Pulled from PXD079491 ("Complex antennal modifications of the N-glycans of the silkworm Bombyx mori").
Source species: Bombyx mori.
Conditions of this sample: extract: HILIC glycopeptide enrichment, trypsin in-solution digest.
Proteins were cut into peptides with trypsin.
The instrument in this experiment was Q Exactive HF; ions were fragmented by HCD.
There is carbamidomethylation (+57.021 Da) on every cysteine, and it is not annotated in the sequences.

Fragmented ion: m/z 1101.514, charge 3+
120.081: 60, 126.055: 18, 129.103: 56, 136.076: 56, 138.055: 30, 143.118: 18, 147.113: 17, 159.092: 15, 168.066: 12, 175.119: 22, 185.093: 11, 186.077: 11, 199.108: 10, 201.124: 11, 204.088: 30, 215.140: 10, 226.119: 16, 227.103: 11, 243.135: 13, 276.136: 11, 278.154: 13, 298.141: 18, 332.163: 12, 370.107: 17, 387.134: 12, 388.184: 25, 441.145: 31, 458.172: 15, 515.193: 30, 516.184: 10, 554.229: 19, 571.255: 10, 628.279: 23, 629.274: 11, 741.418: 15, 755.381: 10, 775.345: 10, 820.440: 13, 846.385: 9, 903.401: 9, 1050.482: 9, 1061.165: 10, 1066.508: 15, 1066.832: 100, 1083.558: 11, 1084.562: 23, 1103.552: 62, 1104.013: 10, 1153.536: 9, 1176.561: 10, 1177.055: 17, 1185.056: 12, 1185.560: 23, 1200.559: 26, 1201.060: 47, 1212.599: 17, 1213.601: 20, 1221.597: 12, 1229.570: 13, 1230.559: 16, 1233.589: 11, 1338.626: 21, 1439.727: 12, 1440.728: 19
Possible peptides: no reliable match
Precursor neutral mass: 3301.520 Da